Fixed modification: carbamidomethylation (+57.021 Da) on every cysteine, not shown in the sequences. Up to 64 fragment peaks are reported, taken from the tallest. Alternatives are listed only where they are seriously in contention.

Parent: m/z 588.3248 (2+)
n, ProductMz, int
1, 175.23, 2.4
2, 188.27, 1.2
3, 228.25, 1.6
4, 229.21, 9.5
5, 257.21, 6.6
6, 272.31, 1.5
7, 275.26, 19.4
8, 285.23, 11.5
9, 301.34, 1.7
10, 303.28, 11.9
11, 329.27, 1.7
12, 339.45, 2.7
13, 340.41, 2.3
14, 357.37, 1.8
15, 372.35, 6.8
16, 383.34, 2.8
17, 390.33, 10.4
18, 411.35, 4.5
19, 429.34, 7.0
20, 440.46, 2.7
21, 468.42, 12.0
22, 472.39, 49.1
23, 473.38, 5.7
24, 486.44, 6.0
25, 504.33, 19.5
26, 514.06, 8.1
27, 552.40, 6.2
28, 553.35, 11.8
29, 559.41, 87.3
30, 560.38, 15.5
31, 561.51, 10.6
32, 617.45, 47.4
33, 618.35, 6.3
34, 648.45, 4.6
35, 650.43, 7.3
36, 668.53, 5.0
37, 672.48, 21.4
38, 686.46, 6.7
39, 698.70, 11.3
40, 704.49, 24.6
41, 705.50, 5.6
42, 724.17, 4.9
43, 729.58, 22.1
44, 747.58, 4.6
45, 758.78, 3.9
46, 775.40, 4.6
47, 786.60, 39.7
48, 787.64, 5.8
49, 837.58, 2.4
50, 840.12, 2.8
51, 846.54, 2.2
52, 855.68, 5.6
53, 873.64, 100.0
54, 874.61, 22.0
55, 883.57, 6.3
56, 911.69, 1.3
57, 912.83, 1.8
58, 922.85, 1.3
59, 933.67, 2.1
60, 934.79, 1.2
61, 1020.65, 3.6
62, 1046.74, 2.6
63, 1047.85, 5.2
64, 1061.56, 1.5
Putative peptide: [+42.0106]-IFSGGLSPSLR, probability 0.90
Modified residues: acetylation on the N-terminus; Elemental formula: C53H86N14O16; Monoisotopic mass: 1174.6346 Da; Precursor mass error: +0.4 ppm; Matched intensity: 77%; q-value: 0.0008; Observed mass: 1174.635 Da; Residues the ladder does not order: P8-L10
Peaks accounted for:
- y1, 175.23
- a2, 275.26
- b2-H2O, 285.23
- b2, 303.28
- y3-H2O, 357.37
- b3-H2O, 372.35
- b3, 390.33
- b4-H2O, 429.34
- y4, 472.39
- y4 isotope, 473.38
- b5-H2O, 486.44
- b5, 504.33
- y5, 559.41
- y5 isotope, 560.38
- b6, 617.45
- b6 isotope, 618.35
- y6, 672.48
- b7-H2O, 686.46
- b7, 704.49
- b7 isotope, 705.50
- y7, 729.58
- y8, 786.60
- y8 isotope, 787.64
- y9-H2O, 855.68
- y9, 873.64
- y9 isotope, 874.61
- y10, 1020.65

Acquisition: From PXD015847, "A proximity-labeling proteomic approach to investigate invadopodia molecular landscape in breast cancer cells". Organism of origin: Homo sapiens. Recorded for this sample: strain: MDA-MB-231; material: cells; extract: avidin pulldown of biotinylated proteins. The peptides come from proteins digested with trypsin. The peptides were measured on LTQ Orbitrap Velos. Fragment masses are of low resolution, good to about 0.5 m/z.